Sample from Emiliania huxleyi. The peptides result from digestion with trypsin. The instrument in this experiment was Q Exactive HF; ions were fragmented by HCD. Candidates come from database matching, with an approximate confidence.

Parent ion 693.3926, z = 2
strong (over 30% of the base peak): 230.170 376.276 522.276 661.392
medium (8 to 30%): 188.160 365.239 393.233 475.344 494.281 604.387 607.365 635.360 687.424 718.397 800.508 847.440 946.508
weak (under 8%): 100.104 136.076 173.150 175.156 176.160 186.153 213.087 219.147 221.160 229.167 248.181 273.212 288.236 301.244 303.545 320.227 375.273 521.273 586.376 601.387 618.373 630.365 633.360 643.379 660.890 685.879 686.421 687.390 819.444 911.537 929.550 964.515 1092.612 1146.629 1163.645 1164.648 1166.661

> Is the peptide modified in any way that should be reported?
Reportable modification: yes; a TMT 6/10/11-plex tag on the N-terminus, oxidation on M4 and a TMT 6/10/11-plex tag on K7.

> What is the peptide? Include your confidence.
(+229.16)-YEIM(+15.99)EVK(+229.16) - very strong, 98%

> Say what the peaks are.
Y immonium 136.076, cleaved tag 230.170, a(1) 365.239, y(1) 376.276, b(1) 393.233, y(2) 475.344, a(2) 494.281, b(2) 522.276, y(3)-18 586.376, y(3) 604.387, a(3) 607.365, b(3) 635.360, prec-64^2 661.392, y(4)-64 687.424, b(4)-64 718.397, y(5)-64 800.508, b(5)-64 847.440, y(6)-64 929.550, b(6)-64 946.508

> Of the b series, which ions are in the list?
b1, b2 and b3.

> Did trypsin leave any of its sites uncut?
No site was missed.